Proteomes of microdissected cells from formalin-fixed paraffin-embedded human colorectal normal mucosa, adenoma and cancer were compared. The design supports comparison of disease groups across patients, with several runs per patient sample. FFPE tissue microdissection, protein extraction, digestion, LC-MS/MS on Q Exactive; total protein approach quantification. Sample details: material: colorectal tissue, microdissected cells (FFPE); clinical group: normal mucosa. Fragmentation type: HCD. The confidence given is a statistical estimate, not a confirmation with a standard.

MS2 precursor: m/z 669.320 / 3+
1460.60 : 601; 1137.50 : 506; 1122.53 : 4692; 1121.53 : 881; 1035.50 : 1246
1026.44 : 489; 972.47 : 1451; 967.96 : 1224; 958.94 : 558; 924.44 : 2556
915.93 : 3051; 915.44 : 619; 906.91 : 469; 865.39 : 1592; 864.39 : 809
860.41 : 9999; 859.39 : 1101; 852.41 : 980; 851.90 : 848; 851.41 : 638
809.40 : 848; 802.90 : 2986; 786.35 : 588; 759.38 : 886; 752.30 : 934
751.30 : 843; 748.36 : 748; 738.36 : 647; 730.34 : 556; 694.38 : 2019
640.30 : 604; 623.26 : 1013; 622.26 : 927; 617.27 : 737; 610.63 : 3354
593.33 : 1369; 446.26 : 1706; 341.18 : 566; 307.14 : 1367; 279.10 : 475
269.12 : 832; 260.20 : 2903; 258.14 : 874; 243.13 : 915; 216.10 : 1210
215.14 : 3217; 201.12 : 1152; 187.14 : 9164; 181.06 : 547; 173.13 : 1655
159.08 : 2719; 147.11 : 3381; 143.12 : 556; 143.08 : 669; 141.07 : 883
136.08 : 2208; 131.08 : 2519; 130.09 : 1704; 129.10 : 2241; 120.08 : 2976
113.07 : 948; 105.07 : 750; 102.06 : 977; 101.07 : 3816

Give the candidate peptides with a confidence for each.
1. ASQN(deam)SFRIEYDTFGELK: secure

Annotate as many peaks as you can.
860.41 -> y14²⁺; 101.07 -> imm(Q); 147.11 -> y1; 215.14 -> IE-CO internal; 915.93 -> y15-NH3²⁺; 802.90 -> y13²⁺; 120.08 -> imm(F); 260.20 -> y2; 159.08 -> b2; 924.44 -> y15²⁺; 131.08 -> a2; 129.10 -> y1-H2O; 136.08 -> imm(Y); 694.38 -> y6; 446.26 -> y4; 130.09 -> y1-NH3; 972.47 -> y8; 593.33 -> y5; 967.96 -> y16²⁺; 216.10 -> SQ internal; 852.41 -> y14-NH3²⁺ iso1; 102.06 -> imm(E); 243.13 -> IE internal; 759.38 -> y12²⁺; 141.07 -> b2-H2O; 851.90 -> y14-NH3²⁺; 809.40 -> y7; 269.12 -> b3-H2O; 851.41 -> y14-H2O²⁺; 915.44 -> y15-H2O²⁺; 958.94 -> y16-H2O²⁺; 279.10 -> YD internal

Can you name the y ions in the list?
y1, y2, y4, y5, y6, y7, y8, y12, y13, y14, y15 and y16.